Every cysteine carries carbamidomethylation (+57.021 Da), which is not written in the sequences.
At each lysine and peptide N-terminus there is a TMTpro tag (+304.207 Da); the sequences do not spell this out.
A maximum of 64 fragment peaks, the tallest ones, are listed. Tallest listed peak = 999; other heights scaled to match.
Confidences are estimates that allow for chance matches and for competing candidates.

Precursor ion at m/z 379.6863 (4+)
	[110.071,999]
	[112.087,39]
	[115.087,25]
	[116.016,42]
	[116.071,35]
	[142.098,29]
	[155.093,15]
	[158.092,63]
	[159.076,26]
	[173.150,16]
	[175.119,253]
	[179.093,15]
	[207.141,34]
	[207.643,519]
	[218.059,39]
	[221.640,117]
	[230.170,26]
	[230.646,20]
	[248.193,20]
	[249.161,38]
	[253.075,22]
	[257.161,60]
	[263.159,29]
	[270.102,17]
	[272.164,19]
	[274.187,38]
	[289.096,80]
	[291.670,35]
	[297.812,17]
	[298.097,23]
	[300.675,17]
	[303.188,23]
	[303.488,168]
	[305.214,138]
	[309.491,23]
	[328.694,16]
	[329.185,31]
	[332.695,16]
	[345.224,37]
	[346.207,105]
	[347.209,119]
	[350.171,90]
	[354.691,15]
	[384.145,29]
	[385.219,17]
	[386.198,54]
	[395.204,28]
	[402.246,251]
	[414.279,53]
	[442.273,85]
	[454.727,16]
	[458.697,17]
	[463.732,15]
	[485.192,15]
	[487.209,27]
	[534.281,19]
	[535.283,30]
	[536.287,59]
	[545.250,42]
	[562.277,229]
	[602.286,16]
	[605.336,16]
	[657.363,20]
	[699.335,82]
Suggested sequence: HTGGCHCGAVR 0.99
PTMs: only the fixed ones | Chemical formula: C54[13C]7H99N21[15N]2O18S2 | Intensity explained: 64% | Cleavages seen: 10 of 10 | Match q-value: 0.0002 | Neutral mass: 1514.716 Da
Peak labels:
175.119,y1 +R
274.187,y2 +V
345.224,y3 +A
402.246,y4 +G
562.277,y5 +C
699.335,y6 +H
350.171,y6++
458.697,y8++ +GC
487.209,y9++ +G
442.273,b1 +H
221.640,b1++
272.164,b2++ +T
300.675,b3++ +G
657.363,b4 +G
329.185,b4++
158.092,y1-NH3
257.161,y2-NH3
385.219,y4-NH3
545.250,y5-NH3
263.159,b2-H2O++
291.670,b3-H2O++
414.279,a1
159.076,int TG
218.059,int GC
270.102,int CH-CO
289.096,int CGA
298.097,int CH
110.071,imm(H)
112.087,imm(R-NH3)
305.214,cleaved tag

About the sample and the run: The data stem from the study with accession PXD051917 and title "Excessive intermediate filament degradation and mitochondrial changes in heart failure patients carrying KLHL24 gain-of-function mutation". Derived from Homo sapiens. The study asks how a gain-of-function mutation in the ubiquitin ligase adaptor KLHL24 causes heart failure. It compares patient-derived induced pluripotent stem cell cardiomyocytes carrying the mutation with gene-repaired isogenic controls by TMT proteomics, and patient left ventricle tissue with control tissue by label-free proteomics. Proteins were proteolysed with trypsin. Measured on Orbitrap Exploris 480 (HCD).